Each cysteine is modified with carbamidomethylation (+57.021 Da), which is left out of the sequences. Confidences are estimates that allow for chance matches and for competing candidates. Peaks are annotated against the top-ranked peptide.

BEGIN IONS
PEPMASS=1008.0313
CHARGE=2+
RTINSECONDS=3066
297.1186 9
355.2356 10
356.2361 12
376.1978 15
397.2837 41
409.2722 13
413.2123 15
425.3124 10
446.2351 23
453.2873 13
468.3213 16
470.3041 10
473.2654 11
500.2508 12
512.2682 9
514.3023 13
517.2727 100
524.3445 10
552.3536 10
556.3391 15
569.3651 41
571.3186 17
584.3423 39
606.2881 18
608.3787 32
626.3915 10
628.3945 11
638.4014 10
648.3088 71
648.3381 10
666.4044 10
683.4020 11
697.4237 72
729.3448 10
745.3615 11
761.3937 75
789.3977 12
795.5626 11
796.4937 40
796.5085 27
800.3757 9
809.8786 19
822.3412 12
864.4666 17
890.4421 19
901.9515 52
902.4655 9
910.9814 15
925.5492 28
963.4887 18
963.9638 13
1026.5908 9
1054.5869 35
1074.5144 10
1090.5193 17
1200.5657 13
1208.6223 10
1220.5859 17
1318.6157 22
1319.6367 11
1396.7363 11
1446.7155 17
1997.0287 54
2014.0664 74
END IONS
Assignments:
- y4, 446.2351
- y5 +A, 517.2727
- y6 +M, 648.3088
- y7 +L, 761.3937
- y8 +E, 890.4421
- y10 +EA, 1090.5193
- y12 +VE, 1318.6157
- y14 +GA, 1446.7155
- y16++ +AT, 809.8786
- y18++ +IA, 901.9515
- b4, 397.2837
- b5 +A, 468.3213
- b6 +T, 569.3651
- b7 +G, 626.3915
- b8 +A, 697.4237
- b9 +V, 796.4937
- b10 +E, 925.5492
- b11 +E, 1054.5869
- y5-NH3, 500.2508
- b7-H2O, 608.3787
- internal VIAA, 355.2356
First choice: LVIAATGAVEEAELMAAAER
Match probability: 0.99
Modified residues: none | Monoisotopic mass: 2014.0405 Da | Precursor error: +3.7 ppm | Bonds covered: 14 of 19 | Protein match: Zinc protease (CCNA_03509, A0A0H3CBS2) | Observed mass: 2014.048 Da

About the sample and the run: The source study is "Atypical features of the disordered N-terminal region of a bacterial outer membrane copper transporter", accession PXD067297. Sampled organism(s): Caulobacter vibrioides NA1000. The digestion used trypsin. The mass spectrometer used for acquisition was timsTOF Pro.